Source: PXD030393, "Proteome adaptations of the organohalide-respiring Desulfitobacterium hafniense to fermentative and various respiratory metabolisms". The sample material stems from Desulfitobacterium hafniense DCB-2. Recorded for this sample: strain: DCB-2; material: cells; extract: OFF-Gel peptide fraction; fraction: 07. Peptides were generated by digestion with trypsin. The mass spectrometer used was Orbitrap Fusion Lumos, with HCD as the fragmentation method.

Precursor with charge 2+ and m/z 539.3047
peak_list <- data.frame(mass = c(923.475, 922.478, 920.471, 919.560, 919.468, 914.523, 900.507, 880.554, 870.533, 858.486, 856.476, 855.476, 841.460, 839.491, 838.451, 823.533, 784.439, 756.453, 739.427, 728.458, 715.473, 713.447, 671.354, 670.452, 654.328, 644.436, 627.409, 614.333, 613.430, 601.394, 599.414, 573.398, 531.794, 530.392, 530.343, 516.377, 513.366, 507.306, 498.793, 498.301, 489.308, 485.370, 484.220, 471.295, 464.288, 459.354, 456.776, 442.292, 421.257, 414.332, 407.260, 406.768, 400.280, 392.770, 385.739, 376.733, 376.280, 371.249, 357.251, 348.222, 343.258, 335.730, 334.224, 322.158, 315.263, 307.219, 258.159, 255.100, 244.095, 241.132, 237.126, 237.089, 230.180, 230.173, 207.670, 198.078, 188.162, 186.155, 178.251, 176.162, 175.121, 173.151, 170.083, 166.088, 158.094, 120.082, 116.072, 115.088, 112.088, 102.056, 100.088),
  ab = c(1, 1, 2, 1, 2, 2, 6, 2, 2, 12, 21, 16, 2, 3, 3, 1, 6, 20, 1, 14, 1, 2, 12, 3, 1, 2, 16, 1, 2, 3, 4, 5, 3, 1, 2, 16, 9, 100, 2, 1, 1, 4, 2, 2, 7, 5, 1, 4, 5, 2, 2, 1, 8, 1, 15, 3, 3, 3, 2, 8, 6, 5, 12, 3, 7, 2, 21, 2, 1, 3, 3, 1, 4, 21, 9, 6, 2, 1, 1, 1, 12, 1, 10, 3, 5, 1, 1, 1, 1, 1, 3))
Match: (tmt)-IGLNEM(ox)R
Chance of being right: 0.99
Monoisotopic mass: 1076.5851 Da
Precursor mass error: +9.0 ppm
Intensity explained: 51%
Backbone bonds with an ion: 6 of 6
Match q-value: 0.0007
Species: Desulfitobacterium hafniense
Order not fixed by the main ion series: none
Ions assigned:
* 102.056 = immonium E
* 112.088 = immonium R-NH3
* 158.094 = y1-NH3
* 175.121 = y1
* 230.173 = whole tag
* 258.159 = y2-CH4SO
* 315.263 = a1
* 322.158 = y2
* 343.258 = b1
* 400.280 = b2
* 485.370 = a3
* 507.306 = parent-CH4SO^2
* 513.366 = b3
* 599.414 = a4
* 614.333 = y5-CH4SO
* 627.409 = b4
* 671.354 = y6-CH4SO
* 728.458 = a5
* 739.427 = b5-NH3
* 756.453 = b5
* 839.491 = b6-CH4SO